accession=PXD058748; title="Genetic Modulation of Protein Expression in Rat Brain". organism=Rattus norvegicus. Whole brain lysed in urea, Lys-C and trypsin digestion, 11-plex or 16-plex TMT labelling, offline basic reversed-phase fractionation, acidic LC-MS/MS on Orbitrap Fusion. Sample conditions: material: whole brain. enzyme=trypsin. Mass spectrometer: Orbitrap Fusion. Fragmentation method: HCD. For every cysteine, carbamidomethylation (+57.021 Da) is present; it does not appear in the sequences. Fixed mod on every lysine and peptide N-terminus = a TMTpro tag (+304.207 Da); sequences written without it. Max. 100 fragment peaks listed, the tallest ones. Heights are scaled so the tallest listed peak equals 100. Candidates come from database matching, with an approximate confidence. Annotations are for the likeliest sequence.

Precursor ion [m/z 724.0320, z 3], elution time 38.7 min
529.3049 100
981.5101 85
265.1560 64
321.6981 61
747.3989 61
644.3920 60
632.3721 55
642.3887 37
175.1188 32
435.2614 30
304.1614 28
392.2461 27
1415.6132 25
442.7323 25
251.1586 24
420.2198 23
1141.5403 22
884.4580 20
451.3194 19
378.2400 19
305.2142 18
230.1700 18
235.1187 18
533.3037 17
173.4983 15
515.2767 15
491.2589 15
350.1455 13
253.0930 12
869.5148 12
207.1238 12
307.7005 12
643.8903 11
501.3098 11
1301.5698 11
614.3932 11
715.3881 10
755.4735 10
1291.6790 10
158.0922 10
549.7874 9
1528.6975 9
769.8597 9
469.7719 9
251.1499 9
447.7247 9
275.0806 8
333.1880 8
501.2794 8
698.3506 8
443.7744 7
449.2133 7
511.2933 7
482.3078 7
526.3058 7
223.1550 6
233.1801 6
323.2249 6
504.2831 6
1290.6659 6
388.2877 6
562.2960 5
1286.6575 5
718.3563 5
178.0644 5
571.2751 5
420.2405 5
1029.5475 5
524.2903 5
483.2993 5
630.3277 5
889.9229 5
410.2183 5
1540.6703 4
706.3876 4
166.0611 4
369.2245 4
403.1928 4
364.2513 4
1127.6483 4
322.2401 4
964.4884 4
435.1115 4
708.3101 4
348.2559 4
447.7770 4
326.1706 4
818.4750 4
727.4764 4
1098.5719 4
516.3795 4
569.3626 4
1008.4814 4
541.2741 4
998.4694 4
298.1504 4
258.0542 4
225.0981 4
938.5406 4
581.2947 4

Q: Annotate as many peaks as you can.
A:
- y1 +R, 175.1188
- y3 +GT, 333.1880
- y4 +S, 420.2198
- y5 +L, 533.3037
- y6 +V, 632.3721
- y7 +D, 747.3989
- y8 +H, 884.4580
- y8^2+, 442.7323
- y9 +P, 981.5101
- y9^2+, 491.2589
- y10 +C, 1141.5403
- y10^2+, 571.2751
- y11 +C, 1301.5698
- y12 +N, 1415.6132
- y12^2+, 708.3101
- y13 +L, 1528.6975
- y15^2+ +HL, 889.9229
- b1 +S, 392.2461
- b2 +H, 529.3049
- b2^2+, 265.1560
- b3 +L, 642.3887
- b3^2+, 321.6981
- b4 +L, 755.4735
- b4^2+, 378.2400
- b5 +N, 869.5148
- b5^2+, 435.2614
- b6 +C, 1029.5475
- b6^2+, 515.2767
- b10^2+, 769.8597
- y1-NH3, 158.0922
- y4-NH3, 403.1928
- y9-NH3, 964.4884
- b2-H2O, 511.2933
- a1, 364.2513
- a2, 501.3098
- a3, 614.3932
- a4, 727.4764
- p-NH3^3+, 718.3563
- PH-CO internal, 207.1238
- HL-CO internal, 223.1550
- HD-CO internal, 225.0981
- PH internal, 235.1187
- HL internal, 251.1499
- HD internal, 253.0930
- NC internal, 275.0806
- PHD internal, 350.1455
- NCC internal, 435.1115
- PHDV internal, 449.2133
- PHDVL internal, 562.2960
- cleaved tag, 305.2142

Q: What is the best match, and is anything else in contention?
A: SHLLNCCPHDVLSGTR
Confidence: 0.99